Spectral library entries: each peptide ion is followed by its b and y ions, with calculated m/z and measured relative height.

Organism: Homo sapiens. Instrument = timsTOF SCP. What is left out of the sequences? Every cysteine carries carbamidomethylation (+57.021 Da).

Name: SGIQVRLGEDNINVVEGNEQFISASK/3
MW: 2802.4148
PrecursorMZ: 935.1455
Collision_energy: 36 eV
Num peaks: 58
234.145 289 y2
258.145 69 b3
305.182 265 y3
386.203 176 b4
392.214 999 y4
455.237 38 y8++
470.764 110 b9++
485.272 57 b5
505.298 258 y5
512.259 81 y9++
528.278 117 b10++
540.770 115 y10++
585.299 145 b11++
605.291 185 y11++
641.373 179 b6
641.841 259 b12++
652.366 281 y6
654.825 377 y12++
698.863 973 b13++
704.359 172 y13++
748.397 859 b14++
754.457 231 b7
761.381 426 y14++
780.425 95 y7
797.931 493 b15++
811.478 146 b8
817.923 127 y15++
862.452 243 b16++
874.944 73 y16++
890.963 109 b17++
909.468 126 y8
932.458 102 y17++
940.521 71 b9
947.984 103 b18++
996.979 110 y18++
1012.506 50 b19++
1023.511 102 y9
1025.490 109 y19++
1055.548 141 b10
1076.535 153 b20++
1080.532 816 y10
1082.032 115 y20++
1150.069 92 b21++
1160.082 81 y21++
1169.591 83 b11
1206.611 69 b22++
1209.575 172 y11
1209.617 121 y22++
1250.127 62 b23++
1282.675 109 b12
1285.646 69 b24++
1308.643 182 y12
1329.162 108 b25++
1330.188 109 y24++
1396.718 63 b13
1407.711 65 y13
1495.786 44 b14
1521.754 24 y14

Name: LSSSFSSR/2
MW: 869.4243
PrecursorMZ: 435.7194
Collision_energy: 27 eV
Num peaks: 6
262.151 200 y2
496.251 149 y4
522.256 130 b5
583.283 363 y5
670.315 946 y6
757.348 999 y7

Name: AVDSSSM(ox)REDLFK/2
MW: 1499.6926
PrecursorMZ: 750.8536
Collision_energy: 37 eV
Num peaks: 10
286.140 848 b3
294.181 999 y2
407.265 646 y3
522.292 898 y4
694.271 411 b7
850.372 487 b8
1041.503 185 y8
1094.442 512 b10
1207.526 688 b11
1215.567 277 y10

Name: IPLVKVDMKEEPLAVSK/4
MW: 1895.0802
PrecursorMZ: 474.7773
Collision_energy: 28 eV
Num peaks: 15
307.697 999 y6++
333.213 265 y3
404.250 490 y4
500.787 953 y9++
517.334 556 y5
566.308 886 y10++
614.387 496 y6
623.821 807 y11++
673.355 695 y12++
737.403 715 y13++
743.430 661 y7
765.487 351 b7
786.937 529 y14++
872.472 351 y8
1000.567 73 y9